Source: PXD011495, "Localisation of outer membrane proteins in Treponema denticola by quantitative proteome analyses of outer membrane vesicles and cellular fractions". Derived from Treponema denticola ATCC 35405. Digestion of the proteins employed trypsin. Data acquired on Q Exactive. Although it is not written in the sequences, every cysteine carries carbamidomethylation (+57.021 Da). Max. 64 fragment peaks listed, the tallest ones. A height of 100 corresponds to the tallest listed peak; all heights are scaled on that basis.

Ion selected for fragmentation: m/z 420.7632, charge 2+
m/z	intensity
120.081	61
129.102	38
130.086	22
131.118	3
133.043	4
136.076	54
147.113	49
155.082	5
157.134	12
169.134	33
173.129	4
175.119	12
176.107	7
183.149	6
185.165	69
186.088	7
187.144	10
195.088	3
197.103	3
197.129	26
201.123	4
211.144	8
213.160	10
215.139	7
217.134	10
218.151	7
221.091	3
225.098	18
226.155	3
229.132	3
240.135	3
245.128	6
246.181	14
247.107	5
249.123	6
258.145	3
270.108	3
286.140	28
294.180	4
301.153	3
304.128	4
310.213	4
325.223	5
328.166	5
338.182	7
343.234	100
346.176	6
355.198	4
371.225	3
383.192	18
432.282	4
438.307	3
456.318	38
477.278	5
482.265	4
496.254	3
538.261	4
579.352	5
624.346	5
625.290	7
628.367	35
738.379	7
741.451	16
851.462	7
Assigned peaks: 147.113 y1, 246.181 y2, 343.234 y3, 456.318 y4, 628.367 y6, 741.451 y7, 371.225 y7++, 213.160 b2, 129.102 y1-H2O, 130.086 y1-NH3, 325.223 y3-H2O, 438.307 y4-H2O, 185.165 a2, 169.134 int PV-CO, 183.149 int LP-CO, 197.129 int PV, 211.144 int LP, 286.140 int LGD, 310.213 int LPV, 383.192 int GDLP
Best candidate: VLGDLPVK, 99%
Mods: none; Formula: C39H69N9O11; Calculated monoisotopic mass: 839.5117 Da; Precursor error: +0.2 ppm; Bonds covered: 6 of 7; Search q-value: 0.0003; Source protein: Adenine phosphoribosyltransferase (apt, Q73M27); Location: 173-180; Protein's organism: Treponema denticola; Observed mass: 839.512 Da